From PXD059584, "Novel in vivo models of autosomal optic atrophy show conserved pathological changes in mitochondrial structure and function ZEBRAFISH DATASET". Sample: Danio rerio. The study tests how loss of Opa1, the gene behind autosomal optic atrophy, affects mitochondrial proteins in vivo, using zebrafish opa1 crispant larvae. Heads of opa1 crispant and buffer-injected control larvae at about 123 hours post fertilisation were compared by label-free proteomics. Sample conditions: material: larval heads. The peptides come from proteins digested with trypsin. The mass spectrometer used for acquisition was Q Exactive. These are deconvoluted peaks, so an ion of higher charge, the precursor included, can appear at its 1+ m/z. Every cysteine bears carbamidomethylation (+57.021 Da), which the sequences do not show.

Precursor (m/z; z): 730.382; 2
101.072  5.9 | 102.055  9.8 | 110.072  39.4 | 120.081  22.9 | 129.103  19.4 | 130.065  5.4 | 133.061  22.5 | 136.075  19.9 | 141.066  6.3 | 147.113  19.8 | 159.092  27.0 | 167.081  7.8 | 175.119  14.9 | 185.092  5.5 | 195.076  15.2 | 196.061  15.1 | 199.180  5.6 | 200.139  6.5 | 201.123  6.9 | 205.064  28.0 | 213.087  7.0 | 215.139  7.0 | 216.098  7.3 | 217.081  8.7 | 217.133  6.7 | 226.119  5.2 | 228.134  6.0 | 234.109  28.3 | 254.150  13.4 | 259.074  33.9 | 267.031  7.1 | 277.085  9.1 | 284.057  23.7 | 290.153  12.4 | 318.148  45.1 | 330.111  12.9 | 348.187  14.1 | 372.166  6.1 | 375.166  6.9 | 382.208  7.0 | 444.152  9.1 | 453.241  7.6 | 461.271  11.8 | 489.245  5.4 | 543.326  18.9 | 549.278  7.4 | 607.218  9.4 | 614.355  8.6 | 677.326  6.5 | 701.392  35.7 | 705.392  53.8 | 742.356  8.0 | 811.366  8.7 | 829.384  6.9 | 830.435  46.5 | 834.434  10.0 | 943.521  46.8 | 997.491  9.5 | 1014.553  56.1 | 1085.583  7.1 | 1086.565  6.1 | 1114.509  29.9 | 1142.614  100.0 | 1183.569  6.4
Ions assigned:
175.119,y1 +R
543.326,y5
614.355,y6 +A
701.392,y7 +S
830.435,y8 +E
943.521,y9 +L
1014.553,y10 +A
1085.583,y11 +A
1142.614,y12 +G
205.064,b2 +M[Oxidation]G
318.148,b3 +I
375.166,b4 +G
141.066,b2-CH4SO
254.150,b3-CH4SO
382.208,b5-CH4SO
290.153,a3
228.134,int(GIG)
102.055,immonium E
Putative IDs:
- M[Oxidation]GIGAALESAPTVAR, 99%
Modifications: oxidation on M1
Molecular formula: C61H106N18O21S
Intensity explained: 43%
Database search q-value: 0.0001
Order taken from the database: M1-G2, P11-A14